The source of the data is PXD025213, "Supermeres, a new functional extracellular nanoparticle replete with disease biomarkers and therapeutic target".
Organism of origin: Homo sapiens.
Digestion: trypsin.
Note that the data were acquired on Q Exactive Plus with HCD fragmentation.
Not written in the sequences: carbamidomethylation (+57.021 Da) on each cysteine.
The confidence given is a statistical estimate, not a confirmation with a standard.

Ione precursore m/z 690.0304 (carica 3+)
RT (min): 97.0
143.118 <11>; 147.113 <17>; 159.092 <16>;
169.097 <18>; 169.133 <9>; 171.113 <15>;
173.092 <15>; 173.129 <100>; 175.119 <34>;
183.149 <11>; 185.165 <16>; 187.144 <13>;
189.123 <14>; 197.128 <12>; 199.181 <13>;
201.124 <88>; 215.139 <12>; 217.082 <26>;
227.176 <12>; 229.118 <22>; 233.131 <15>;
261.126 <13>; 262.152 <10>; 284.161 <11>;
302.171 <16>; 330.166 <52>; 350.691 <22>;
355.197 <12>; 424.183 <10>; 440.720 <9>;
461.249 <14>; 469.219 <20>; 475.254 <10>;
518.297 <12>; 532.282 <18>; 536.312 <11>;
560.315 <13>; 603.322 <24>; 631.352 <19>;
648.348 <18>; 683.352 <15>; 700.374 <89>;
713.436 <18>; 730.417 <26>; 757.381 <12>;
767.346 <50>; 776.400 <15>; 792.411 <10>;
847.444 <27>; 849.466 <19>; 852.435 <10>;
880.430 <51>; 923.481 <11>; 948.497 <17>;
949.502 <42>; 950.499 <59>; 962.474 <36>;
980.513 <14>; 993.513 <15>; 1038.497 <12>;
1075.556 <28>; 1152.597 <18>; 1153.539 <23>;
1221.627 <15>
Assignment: (+26)-AHFSPSNIILDFPAAGSAAR
Conf.: 70%
Peak assignments: 175.119: y1 | 461.249: y5 | 532.282: y6 | 603.322: y7 | 700.374: y8 | 350.691: y8++ | 847.444: y9 | 962.474: y10 | 1075.556: y11 | 469.219: b4 | 767.346: b7 | 880.430: b8 | 440.720: b8++ | 993.513: b9 | 1221.627: b11 | 683.352: y8-NH3 | 852.435: a8